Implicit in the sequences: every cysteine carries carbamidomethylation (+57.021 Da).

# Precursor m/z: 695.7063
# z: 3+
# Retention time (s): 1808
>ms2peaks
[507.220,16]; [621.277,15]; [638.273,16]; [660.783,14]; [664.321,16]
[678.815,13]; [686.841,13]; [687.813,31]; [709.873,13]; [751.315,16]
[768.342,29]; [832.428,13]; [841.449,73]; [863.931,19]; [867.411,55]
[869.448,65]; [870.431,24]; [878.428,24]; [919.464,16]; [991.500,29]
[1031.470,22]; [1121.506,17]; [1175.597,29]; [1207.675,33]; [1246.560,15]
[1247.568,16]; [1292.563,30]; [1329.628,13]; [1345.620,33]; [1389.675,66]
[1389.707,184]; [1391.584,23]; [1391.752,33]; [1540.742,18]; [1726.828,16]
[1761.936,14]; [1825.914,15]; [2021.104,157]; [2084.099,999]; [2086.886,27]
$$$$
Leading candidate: ATIRPESNPKLDM[Oxidation]AADVIK
Match probability: 90%
Next best: n/a
Mods: oxidation on M13
Molecular formula: C89H153N25O30S
Calculated monoisotopic mass: 2084.0936 Da
Error: +1.7 ppm
Cleavages seen: 5 of 18
Neutral mass: 2084.097 Da
Explained peaks:
* 841.449 = a8
* 863.931 = b16(2+)
* 869.448 = b8
* 878.428 = y8
* 991.500 = y9
* 1207.675 = b11
* 1726.828 = b16
* 1825.914 = b17

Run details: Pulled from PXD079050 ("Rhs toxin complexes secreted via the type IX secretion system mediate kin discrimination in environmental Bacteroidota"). organism=Chryseobacterium nematophagum. Sample details: material: culture supernatant (secreted proteins); genotype: wild type; time: overnight culture; extract: TCA precipitation. Proteins were subjected to digestion with trypsin. The instrument used was timsTOF HT.